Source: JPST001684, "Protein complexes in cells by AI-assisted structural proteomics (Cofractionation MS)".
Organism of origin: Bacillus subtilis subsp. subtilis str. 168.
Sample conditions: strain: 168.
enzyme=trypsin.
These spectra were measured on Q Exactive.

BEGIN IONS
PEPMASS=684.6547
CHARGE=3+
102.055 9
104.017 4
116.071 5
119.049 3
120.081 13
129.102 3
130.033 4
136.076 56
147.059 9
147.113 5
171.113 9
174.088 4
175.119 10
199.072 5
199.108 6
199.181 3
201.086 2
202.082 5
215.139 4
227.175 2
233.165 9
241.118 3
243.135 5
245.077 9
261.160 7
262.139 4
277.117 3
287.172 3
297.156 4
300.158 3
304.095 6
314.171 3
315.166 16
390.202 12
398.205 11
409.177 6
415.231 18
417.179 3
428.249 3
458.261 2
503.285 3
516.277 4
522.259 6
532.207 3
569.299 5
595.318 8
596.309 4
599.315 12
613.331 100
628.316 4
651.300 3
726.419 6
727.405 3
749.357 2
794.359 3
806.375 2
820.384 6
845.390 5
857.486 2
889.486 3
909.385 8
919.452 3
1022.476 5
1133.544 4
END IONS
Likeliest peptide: NSLIEAVC[+71.0371]ELDE[+14.0157]ELM[+15.9949]DK (very weak, 35%)
Precursor neutral mass: 2050.942 Da
Ions assigned:
b3	315.166
imm E	102.055
y7	909.385
y4	522.259
y3	409.177
b2	202.082
y7-64	845.390
y8	1022.476
y1	147.113
y2	262.139
a2	174.088
b3-18	297.156
y5	651.300
b4	428.249
y1-18	129.102
y6	794.359
a3	287.172
y4-64	458.261